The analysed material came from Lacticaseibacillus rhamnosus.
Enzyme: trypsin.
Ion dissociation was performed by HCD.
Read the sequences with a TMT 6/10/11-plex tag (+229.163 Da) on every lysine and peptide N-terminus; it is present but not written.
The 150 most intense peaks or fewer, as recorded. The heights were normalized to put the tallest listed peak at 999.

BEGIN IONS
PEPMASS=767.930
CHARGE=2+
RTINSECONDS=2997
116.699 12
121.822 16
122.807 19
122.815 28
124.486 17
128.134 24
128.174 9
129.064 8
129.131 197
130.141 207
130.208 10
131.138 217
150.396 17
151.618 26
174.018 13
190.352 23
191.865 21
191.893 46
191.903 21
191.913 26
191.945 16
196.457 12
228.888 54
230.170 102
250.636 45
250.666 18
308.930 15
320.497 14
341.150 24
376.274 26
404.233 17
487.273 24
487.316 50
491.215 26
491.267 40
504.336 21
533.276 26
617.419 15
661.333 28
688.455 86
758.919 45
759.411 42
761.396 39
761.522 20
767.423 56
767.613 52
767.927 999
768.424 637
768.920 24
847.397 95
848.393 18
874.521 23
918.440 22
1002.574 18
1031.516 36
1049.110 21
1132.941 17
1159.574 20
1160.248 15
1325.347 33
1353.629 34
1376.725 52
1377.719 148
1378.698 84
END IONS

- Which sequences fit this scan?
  {"SSEQADALQK": "confident"}

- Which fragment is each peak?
  y1 (376.27), y2 (504.34), y3 (617.42), y4 (688.46), y6 (874.52), y7 (1002.57), b2 (404.23), b3 (533.28), b4 (661.33), b6 (847.40), b7 (918.44), b8 (1031.52), b9 (1159.57), precursor-H2O++ (758.92), precursor-NH3++ (759.41), precursor++ (767.93), intact tag (230.17), tag reporter (128.13), tag reporter (129.13), tag reporter (130.14), tag reporter (131.14), precursor++ iso1 (768.42), precursor++ iso2 (768.92), b6 iso1 (848.39)

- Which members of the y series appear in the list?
  y1, y2, y3, y4, y6 and y7.

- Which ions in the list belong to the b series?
  b2, b3, b4, b6, b7, b8 and b9.

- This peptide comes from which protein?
  Tyrosine-protein phosphatase (iphP_1, A0A6N2Y3P7), residues 157 to 166 (shared; other genes: 4).